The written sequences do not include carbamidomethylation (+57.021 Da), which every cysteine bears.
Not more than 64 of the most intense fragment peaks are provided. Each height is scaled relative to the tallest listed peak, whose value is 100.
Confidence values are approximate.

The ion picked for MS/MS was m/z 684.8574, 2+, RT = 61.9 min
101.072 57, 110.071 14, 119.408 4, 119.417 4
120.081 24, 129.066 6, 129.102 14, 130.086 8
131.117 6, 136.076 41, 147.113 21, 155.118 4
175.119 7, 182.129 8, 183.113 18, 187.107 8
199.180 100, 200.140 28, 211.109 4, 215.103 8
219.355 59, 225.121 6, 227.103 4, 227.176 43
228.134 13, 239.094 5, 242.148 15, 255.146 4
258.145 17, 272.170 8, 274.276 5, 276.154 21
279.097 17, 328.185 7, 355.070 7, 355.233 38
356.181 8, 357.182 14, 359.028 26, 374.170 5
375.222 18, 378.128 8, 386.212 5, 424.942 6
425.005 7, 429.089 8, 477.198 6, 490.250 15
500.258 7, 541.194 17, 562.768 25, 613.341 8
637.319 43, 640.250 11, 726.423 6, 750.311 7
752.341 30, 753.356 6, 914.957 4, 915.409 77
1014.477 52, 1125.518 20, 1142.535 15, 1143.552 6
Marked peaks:
147.113 → y1+ +K
276.154 → y2+ +E
375.222 → y3+ +V
490.250 → y4+ +D
637.319 → y5+ +F
752.341 → y6+ +D
915.409 → y7+ +Y
1014.477 → y8+ +V
1142.535 → y9+ +Q
227.176 → b2+ +LL
355.233 → b3+ +Q
129.102 → y1-H2O+
130.086 → y1-NH3+
258.145 → y2-H2O+
1125.518 → y9-NH3+
562.768 → y9-H2O++
199.180 → a2+
187.107 → internal DV-CO
200.140 → internal QV-CO
215.103 → internal DV
228.134 → internal QV
242.148 → internal LQ
279.097 → internal YD
378.128 → internal DFD
477.198 → internal DFDV
541.194 → internal YDFD
101.072 → imm(Q)
120.081 → imm(F)
136.076 → imm(Y)
Sequence: LLQVYDFDVEK
Reliability: 99%
Modifications: none; Calculated monoisotopic mass: 1367.6973 Da; Precursor mass error: +2.2 ppm; Bond coverage: 9 of 10; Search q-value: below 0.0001; Neutral mass: 1367.700 Da

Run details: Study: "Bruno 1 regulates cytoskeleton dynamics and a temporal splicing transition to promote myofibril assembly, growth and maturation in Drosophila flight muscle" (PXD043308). The biological material was derived from Drosophila melanogaster. Sample details: material: flight muscle. The peptides come from proteins digested with trypsin. The fragmentation method was HCD, and the measurements were made on Q Exactive HF.